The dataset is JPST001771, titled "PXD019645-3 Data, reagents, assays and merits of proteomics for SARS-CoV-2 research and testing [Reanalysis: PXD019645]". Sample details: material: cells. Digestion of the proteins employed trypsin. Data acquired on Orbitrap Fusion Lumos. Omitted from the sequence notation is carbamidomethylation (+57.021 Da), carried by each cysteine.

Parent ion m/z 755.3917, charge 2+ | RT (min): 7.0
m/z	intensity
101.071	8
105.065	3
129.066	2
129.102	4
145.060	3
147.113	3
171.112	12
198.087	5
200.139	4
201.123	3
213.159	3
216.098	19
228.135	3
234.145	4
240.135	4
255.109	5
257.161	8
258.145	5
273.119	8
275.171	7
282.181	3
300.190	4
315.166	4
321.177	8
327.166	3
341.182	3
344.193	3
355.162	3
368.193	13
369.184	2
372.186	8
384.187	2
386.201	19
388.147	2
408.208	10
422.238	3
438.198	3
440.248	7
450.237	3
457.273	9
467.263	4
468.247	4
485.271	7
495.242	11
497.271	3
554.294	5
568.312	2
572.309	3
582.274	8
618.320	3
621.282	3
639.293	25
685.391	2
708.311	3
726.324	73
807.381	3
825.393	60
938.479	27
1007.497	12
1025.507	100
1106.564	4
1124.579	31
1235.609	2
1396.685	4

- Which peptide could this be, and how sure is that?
  LGSQVSLVSGSSSSSK (secure, 99%)

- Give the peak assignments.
  101.07 immonium Q, 129.10 y1-H2O, 145.06 internal-GS, 147.11 y1, 171.11 b2, 198.09 internal-SQ-H2O, 200.14 internal-QV-CO, 201.12 internal-SL, 213.16 internal-LV, 216.10 internal-SQ, 228.14 internal-QV, 234.15 y2, 240.14 b3-H2O, 255.11 internal-GSQ-H2O, 258.15 b3, 273.12 internal-GSQ, 282.18 internal-VSL-H2O, 300.19 internal-VSL, 315.17 internal-SQV, 321.18 y3, 368.19 b4-H2O, 372.19 internal-GSQV, 386.20 b4, 408.21 y4, 457.27 a5, 467.26 b5-H2O, 468.25 b5-NH3, 485.27 b5, 495.24 y5, 554.29 b6-H2O, 582.27 y6, 621.28 y7-H2O, 639.29 y7, 685.39 b7, 708.31 y8-H2O, 726.32 y8, 807.38 y9-H2O, 825.39 y9, 938.48 y10, 1007.50 y11-H2O, 1025.51 y11, 1106.56 y12-H2O, 1124.58 y12, 1235.61 y13-NH3, 1396.69 y15

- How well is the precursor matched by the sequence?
  Calc. m/z 755.3914, error +0.4 ppm.

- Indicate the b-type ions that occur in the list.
  b2, b3, b4, b5 and b7.

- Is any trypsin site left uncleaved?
  Count: 0.